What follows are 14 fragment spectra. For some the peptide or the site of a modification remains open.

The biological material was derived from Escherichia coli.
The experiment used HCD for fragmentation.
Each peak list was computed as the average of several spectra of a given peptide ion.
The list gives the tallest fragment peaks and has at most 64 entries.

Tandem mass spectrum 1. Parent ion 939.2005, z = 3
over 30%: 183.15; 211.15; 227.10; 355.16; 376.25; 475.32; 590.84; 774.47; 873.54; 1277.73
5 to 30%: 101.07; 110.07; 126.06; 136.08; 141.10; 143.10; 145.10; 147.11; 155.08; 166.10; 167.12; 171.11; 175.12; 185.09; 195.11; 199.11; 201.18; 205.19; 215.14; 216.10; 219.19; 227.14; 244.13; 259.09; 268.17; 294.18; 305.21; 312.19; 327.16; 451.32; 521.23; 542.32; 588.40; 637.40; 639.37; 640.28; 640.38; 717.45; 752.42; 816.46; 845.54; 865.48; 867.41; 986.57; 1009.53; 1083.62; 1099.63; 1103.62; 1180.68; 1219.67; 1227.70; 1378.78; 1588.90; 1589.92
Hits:
  [iTRAQ8plex]-AVLEGVPEQPLTPPPGIVTVNIDR	0.99
Theoretical neutral mass: 2814.5798 Da
Order taken from the database: P7-E8, P10-L11, G16-I17, V18-D23
Assigned peaks:
  175.12 y1
  816.46 y7
  986.57 y9
  1083.62 y10
  542.32 y10(2+)
  1180.68 y11
  590.84 y11(2+)
  1277.73 y12
  639.37 y12(2+)
  1378.78 y13
  376.25 b1
  475.32 b2
  588.40 b3
  717.45 b4
  774.47 b5
  873.54 b6
  1099.63 b8
  1227.70 b9
  845.54 a6
  155.08 internal PG
  167.12 internal PP-CO
  171.11 internal GI
  183.15 internal PL-CO
  195.11 internal PP
  199.11 internal TP
  211.15 internal PL
  215.14 internal LT
  227.10 internal PE
  268.17 internal PGI
  294.18 internal PLT-H2O
  312.19 internal PLT
  355.16 internal PEQ
  101.07 immonium Q
  305.21 intact tag

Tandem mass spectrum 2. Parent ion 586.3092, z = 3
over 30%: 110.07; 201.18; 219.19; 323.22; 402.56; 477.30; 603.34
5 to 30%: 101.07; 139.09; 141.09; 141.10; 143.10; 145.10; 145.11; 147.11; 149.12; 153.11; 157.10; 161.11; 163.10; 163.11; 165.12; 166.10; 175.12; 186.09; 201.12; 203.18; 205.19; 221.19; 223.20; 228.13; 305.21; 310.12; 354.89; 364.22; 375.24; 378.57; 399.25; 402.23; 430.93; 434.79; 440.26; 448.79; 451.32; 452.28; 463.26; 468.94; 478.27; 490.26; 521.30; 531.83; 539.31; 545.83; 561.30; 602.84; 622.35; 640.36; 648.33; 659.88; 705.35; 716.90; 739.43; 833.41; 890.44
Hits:
  [iTRAQ8plex]-FSTVQGGAGSADTVR	0.99
Theoretical neutral mass: 1755.9058 Da
Order taken from the database: G7-A8, T13-V14
Assigned peaks:
  175.12 y1
  375.24 y3
  490.26 y4
  561.30 y5
  648.33 y6
  705.35 y7
  833.41 y9
  890.44 y10
  452.28 b1
  539.31 b2
  640.36 b3
  739.43 b4
  521.30 b2-H2O
  622.35 b3-H2O
  101.07 immonium Q
  305.21 intact tag

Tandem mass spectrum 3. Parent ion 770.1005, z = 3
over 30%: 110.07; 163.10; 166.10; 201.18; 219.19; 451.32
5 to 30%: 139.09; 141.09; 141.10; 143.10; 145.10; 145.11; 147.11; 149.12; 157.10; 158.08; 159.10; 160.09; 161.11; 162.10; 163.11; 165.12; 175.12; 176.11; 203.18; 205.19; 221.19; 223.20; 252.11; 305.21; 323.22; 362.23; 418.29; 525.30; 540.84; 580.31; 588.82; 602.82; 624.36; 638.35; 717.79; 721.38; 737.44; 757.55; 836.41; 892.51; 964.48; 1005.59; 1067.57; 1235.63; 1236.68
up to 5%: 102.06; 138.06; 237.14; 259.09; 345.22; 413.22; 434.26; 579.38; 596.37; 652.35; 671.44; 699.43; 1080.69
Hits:
  [iTRAQ8plex]-GYVLTNN[Deamidated]HVINQAQK[iTRAQ8plex]	0.50
  [iTRAQ8plex]-GYVLTN[Deamidated]NHVINQAQK[iTRAQ8plex]	0.45
Assigned peaks (best match):
  451.32 y1
  579.38 y2
  892.51 y5
  1005.59 y6
  362.23 b1
  525.30 b2
  624.36 b3
  737.44 b4
  1067.57 b7
  602.82 b8(2+)
  652.35 b9(2+)
  596.37 a3
  110.07 immonium H
  305.21 intact tag

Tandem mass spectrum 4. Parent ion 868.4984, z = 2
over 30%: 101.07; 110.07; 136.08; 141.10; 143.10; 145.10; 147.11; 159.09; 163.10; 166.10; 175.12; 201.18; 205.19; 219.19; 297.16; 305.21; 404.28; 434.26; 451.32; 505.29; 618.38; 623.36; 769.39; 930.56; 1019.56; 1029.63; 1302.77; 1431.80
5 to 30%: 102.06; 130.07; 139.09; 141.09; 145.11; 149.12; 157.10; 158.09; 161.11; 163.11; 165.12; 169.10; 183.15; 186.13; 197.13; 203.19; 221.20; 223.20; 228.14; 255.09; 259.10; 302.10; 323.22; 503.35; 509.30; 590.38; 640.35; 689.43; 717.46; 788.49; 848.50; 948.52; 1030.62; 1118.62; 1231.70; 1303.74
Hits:
  [iTRAQ8plex]-EALVAPLDFTSLR	0.99
Theoretical neutral mass: 1734.9823 Da
Order taken from the database: P6-D8, F9-L12
Assigned peaks:
  175.12 y1
  623.36 y5
  948.52 y8
  1019.56 y9
  1118.62 y10
  1231.70 y11
  1302.77 y12
  434.26 b1
  505.29 b2
  618.38 b3
  717.46 b4
  788.49 b5
  158.09 y1-NH3
  590.38 a3
  102.06 immonium E
  305.21 intact tag

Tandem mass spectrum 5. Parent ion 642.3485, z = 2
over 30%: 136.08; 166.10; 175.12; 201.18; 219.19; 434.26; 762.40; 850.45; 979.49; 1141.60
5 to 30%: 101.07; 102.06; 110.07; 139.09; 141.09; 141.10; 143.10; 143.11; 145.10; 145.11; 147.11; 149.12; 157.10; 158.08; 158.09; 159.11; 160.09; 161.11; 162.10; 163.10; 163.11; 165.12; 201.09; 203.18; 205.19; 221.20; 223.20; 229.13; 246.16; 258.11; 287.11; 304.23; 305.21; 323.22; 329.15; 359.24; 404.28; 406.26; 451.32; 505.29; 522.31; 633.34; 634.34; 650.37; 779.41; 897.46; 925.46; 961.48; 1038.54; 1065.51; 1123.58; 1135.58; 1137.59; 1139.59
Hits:
  [iTRAQ8plex]-EAEQYIAR	0.99
Theoretical neutral mass: 1282.6824 Da
Order taken from the database: none
Assigned peaks:
  175.12 y1
  246.16 y2
  359.24 y3
  522.31 y4
  650.37 y5
  779.41 y6
  850.45 y7
  434.26 b1
  505.29 b2
  634.34 b3
  762.40 b4
  925.46 b5
  1038.54 b6
  158.09 y1-NH3
  229.13 y2-NH3
  406.26 a1
  897.46 a5
  633.34 p-H2O(2+)
  329.15 internal AEQ
  101.07 immonium Q
  102.06 immonium E
  136.08 immonium Y
  305.21 intact tag

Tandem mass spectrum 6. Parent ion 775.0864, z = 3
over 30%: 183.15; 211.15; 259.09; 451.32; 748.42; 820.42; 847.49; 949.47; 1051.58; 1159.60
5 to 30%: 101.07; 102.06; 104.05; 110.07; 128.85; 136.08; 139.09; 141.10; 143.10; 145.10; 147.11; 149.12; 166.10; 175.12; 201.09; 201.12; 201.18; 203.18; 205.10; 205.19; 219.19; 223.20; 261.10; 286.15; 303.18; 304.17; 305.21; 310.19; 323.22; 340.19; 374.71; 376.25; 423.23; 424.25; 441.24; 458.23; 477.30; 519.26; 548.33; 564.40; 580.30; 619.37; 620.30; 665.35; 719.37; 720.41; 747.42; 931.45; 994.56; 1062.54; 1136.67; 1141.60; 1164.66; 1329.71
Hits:
  [iTRAQ8plex]-ATAAEVFGLPLETVTSEQR	0.99
Theoretical neutral mass: 2322.2374 Da
Order taken from the database: S16-E17
Assigned peaks:
  175.12 y1
  303.18 y2
  519.26 y4
  620.30 y5
  719.37 y6
  820.42 y7
  949.47 y8
  1062.54 y9
  1159.60 y10
  580.30 y10(2+)
  1329.71 y12
  665.35 y12(2+)
  376.25 b1
  477.30 b2
  548.33 b3
  619.37 b4
  748.42 b5
  847.49 b6
  994.56 b7
  1051.58 b8
  1164.66 b9
  286.15 y2-NH3
  931.45 y8-H2O
  1141.60 y10-H2O
  720.41 a5
  1136.67 a9
  183.15 internal LP-CO
  201.09 internal AE
  201.12 internal TV
  205.10 internal FG
  211.15 internal LP
  304.17 internal VFG
  340.19 internal PLE
  441.24 internal PLET
  101.07 immonium Q
  102.06 immonium E
  305.21 intact tag

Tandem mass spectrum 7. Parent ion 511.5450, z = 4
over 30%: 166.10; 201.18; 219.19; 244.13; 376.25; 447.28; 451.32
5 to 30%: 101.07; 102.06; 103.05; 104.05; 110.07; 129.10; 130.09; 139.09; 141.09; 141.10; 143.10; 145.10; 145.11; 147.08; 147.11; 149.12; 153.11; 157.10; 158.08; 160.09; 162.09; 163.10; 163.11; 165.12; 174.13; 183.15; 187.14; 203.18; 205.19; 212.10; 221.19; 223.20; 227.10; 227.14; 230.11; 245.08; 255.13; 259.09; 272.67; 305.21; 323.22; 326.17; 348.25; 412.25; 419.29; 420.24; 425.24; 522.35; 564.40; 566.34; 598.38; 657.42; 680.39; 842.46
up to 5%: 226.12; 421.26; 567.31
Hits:
  [iTRAQ8plex]-AAPLTTQTIDEFK[iTRAQ8plex]	0.99
Theoretical neutral mass: 2042.1509 Da
Order taken from the database: P3-L4, T5-I9, D10-E11
Assigned peaks:
  451.32 y1
  598.38 y2
  842.46 y4
  376.25 b1
  447.28 b2
  657.42 b4
  348.25 a1
  419.29 a2
  101.07 immonium Q
  102.06 immonium E
  305.21 intact tag

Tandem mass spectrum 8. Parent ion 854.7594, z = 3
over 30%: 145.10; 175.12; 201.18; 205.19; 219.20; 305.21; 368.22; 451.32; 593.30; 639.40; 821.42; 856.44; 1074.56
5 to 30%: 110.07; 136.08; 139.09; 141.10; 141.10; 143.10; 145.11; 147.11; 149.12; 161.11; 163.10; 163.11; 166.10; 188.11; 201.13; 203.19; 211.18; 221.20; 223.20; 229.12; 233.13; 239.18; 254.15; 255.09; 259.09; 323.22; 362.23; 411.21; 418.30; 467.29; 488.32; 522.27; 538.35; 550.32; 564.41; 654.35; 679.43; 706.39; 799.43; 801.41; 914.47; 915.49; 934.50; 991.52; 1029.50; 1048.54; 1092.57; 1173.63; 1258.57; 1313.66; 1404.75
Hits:
  [iTRAQ8plex]-GC[Carbamidomethyl]AIDIGTVIDNDN[Deamidated]C[Carbamidomethyl]TSK[iTRAQ8plex]	0.95
Theoretical neutral mass: 2561.2563 Da
Order taken from the database: V9-I10, D11-N14
Assigned peaks:
  451.32 y1
  538.35 y2
  639.40 y3
  799.43 y4
  1258.57 y8
  362.23 b1
  522.27 b2
  593.30 b3
  706.39 b4
  821.42 b5
  934.50 b6
  991.52 b7
  1092.57 b8
  1074.56 b8-H2O
  1173.63 b9-H2O
  305.21 intact tag

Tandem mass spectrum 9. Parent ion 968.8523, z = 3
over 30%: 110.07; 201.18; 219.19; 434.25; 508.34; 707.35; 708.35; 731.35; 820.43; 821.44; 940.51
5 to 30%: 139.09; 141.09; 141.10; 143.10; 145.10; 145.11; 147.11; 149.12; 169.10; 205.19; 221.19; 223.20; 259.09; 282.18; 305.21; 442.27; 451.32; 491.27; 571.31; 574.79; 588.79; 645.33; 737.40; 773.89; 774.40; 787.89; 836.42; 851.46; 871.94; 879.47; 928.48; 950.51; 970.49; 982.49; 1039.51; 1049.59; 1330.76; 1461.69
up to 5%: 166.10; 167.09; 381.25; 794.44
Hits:
  [iTRAQ8plex]-HEGPEGAGHLGDLPALVVNNDGK[iTRAQ8plex]	0.99
Theoretical neutral mass: 2903.5351 Da
Order taken from the database: G3-A7, G11-D12, N20-D21
Assigned peaks:
  451.32 y1
  508.34 y2
  737.40 y4
  851.46 y5
  950.51 y6
  1049.59 y7
  1330.76 y10
  442.27 b1
  571.31 b2
  982.49 b7
  1039.51 b8
  588.79 b9(2+)
  645.33 b10(2+)
  1461.69 b12
  731.35 b12(2+)
  787.89 b13(2+)
  836.42 b14(2+)
  871.94 b15(2+)
  928.48 b16(2+)
  282.18 internal LPA
  381.25 internal PALV
  110.07 immonium H
  305.21 intact tag

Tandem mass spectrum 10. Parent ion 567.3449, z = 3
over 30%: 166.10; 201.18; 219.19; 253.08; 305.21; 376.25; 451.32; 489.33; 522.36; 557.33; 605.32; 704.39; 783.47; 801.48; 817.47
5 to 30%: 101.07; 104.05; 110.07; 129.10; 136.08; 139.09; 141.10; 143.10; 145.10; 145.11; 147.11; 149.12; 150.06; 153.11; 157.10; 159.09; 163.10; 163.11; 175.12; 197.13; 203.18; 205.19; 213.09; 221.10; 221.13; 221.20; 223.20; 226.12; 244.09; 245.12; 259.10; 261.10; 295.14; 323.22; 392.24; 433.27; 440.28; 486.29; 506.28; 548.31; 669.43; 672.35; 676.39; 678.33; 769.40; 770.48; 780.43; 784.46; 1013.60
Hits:
  [iTRAQ8plex]-GADGVLITFAK[iTRAQ8plex]	0.99
Theoretical neutral mass: 1699.0130 Da
Order taken from the database: G1-A2, I7-T8
Assigned peaks:
  451.32 y1
  522.36 y2
  669.43 y3
  433.27 b2
  548.31 b3
  605.32 b4
  704.39 b5
  817.47 b6
  1013.60 b8-H2O
  676.39 a5
  244.09 internal ADG
  305.21 intact tag

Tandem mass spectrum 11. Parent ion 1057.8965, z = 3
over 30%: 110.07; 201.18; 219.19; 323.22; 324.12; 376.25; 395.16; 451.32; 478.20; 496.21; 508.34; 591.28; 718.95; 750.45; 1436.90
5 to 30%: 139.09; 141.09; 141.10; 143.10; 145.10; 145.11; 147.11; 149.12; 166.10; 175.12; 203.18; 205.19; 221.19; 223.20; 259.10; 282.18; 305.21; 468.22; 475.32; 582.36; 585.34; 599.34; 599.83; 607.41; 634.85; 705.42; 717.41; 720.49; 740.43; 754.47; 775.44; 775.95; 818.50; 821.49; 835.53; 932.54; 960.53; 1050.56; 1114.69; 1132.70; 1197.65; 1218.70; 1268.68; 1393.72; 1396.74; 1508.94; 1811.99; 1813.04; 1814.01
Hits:
  [iTRAQ8plex]-AVTELNQHAPLAMVGDGINDAPAMK[iTRAQ8plex]	0.99
Theoretical neutral mass: 3170.6678 Da
Order taken from the database: T3-E4, Q7-H8, P10-A12, M13-I18, N19-D20, P22-A23
Assigned peaks:
  451.32 y1
  582.36 y2
  750.45 y4
  821.49 y5
  1050.56 y7
  376.25 b1
  475.32 b2
  705.42 b4
  818.50 b5
  932.54 b6
  1197.65 b8
  599.34 b8(2+)
  1268.68 b9
  634.85 b9(2+)
  775.44 b12(2+)
  282.18 internal APL
  110.07 immonium H
  305.21 intact tag
  599.83 b8(2+) iso1
  775.95 b12(2+) iso1

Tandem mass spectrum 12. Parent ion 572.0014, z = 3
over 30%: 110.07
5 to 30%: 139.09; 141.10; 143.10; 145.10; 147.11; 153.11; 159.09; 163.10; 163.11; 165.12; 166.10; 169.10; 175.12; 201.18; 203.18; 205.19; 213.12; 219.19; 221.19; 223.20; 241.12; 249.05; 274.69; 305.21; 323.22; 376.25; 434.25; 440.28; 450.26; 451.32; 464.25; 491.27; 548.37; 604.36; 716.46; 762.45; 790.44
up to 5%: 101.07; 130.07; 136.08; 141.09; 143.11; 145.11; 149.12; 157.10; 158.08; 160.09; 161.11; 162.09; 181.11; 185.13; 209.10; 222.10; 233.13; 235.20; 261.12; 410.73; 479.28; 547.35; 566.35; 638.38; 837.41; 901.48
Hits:
  [iTRAQ8plex]-ADLWHAPAPK[iTRAQ8plex]	0.99
Theoretical neutral mass: 1712.9823 Da
Order taken from the database: P7-A8
Assigned peaks:
  451.32 y1
  548.37 y2
  274.69 y2(2+)
  716.46 y4
  376.25 b1
  491.27 b2
  604.36 b3
  790.44 b4
  464.25 b5(2+)
  762.45 a4
  141.10 internal AP-CO
  169.10 internal AP
  181.11 internal HA-CO
  209.10 internal HA
  110.07 immonium H
  159.09 immonium W
  305.21 intact tag

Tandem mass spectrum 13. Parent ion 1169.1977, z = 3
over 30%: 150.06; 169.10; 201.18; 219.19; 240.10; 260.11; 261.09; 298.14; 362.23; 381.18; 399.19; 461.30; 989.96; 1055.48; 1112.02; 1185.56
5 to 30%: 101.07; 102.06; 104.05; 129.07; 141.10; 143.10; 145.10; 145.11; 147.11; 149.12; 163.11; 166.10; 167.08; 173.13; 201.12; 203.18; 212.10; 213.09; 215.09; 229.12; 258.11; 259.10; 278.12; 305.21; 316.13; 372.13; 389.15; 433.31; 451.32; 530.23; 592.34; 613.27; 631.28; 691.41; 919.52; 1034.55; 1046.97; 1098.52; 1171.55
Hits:
  [iTRAQ8plex]-GVMVLDDEDRENEGDMIFPAETMTVEQM	0.90
Theoretical neutral mass: 3504.5712 Da
Order taken from the database: L5-D6, E8-D15, P19-E26
Assigned peaks:
  150.06 y1
  278.12 y2
  362.23 b1
  461.30 b2
  592.34 b3
  691.41 b4
  919.52 b6
  1034.55 b7
  989.96 b15(2+)
  1055.48 b16(2+)
  1112.02 b17(2+)
  1185.56 b18(2+)
  260.11 y2-H2O
  261.09 y2-NH3
  389.15 y3-H2O
  1046.97 b16-NH3(2+)
  433.31 a2
  141.10 internal PA-CO
  169.10 internal PA
  173.13 internal TV-CO
  201.12 internal TV
  229.12 internal LD
  240.10 internal EQ-H2O
  258.11 internal EQ
  298.14 internal PAE
  399.19 internal PAET
  530.23 internal PAETM
  631.28 internal PAETMT
  101.07 immonium Q
  102.06 immonium E
  104.05 immonium M
  305.21 intact tag

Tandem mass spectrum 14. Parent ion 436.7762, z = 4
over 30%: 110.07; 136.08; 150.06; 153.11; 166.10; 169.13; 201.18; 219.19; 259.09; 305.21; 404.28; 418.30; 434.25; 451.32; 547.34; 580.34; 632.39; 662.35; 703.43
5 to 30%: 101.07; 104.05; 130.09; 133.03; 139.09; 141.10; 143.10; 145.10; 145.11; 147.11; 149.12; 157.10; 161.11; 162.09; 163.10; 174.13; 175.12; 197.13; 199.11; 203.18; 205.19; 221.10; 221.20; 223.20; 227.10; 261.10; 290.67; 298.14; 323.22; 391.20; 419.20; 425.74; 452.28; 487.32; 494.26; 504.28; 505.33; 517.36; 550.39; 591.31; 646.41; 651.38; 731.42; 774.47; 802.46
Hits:
  [iTRAQ8plex]-ISPEAPVPVVK[iTRAQ8plex]	0.90
Theoretical neutral mass: 1743.0756 Da
Order taken from the database: P3-E4, P6-V9
Assigned peaks:
  451.32 y1
  550.39 y2
  418.30 b1
  505.33 b2
  731.42 b4
  802.46 b5
  487.32 b2-H2O
  703.43 a4
  774.47 a5
  305.21 intact tag